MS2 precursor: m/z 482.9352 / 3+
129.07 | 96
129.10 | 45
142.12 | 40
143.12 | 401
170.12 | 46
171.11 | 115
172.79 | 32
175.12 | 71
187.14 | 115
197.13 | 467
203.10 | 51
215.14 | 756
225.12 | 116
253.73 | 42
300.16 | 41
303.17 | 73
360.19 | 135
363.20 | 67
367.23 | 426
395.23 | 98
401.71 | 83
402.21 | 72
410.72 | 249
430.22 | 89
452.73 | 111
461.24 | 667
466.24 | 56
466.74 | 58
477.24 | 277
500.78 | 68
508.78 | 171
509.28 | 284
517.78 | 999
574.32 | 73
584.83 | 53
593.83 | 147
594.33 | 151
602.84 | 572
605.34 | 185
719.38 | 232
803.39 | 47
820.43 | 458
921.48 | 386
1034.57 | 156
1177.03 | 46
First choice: EIGILTTNKNTSR (very strong)
Molecular formula: C60H107N19O22 | Calculated monoisotopic mass: 1445.7838 Da | Error: -0.0 ppm | Matched intensity: 79% | Bond coverage: 10 of 12 | Measured neutral mass: 1445.784 Da | Residues whose order the peaks leave open: E1-I2, T11-S12
Interpreted peaks:
internal-IG-CO 143.12
internal-IG 171.11
y1 175.12
internal-TT 203.10
a2 215.14
b2-H2O 225.12
b3 300.16
y5++ 303.17
y6++ 360.19
y3 363.20
b4-H2O 395.23
y7-H2O++ 401.71
y7-NH3++ 402.21
y7++ 410.72
y8-NH3++ 452.73
y8++ 461.24
y4 477.24
y9-H2O++ 508.78
y9-NH3++ 509.28
y9++ 517.78
y10++ 574.32
y11-NH3++ 594.33
y11++ 602.84
y5 605.34
y6 719.38
y7 820.43
y8 921.48
y9 1034.57

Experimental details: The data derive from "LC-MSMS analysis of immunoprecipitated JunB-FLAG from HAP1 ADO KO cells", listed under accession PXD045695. Sample species: Homo sapiens. The study asks whether N-terminal cysteine proteins are acetylated by NatA or oxidised by the oxygen-sensing enzyme ADO. Here, FLAG-tagged JunB was immunoprecipitated from ADO knockout HAP1 cells treated with control siRNA or siRNA against NAA10 or NAA20, with two biological replicates each. The JunB N-terminal acetylation status was then determined by LC-MS/MS. The sample: strain: HAP1; material: cells; genotype: ADO knockout, transfected with JUNB-FLAG plasmid; health: chronic myelogenous leukemia derived cell line; treatment: non-targeting control siRNA; dose: 25 nM siRNA; medium: IMDM; extract: JUNB-FLAG immunoprecipitation (Flag-Trap), Arg-C digest. Recorded with HCD fragmentation (instrument: Orbitrap Eclipse).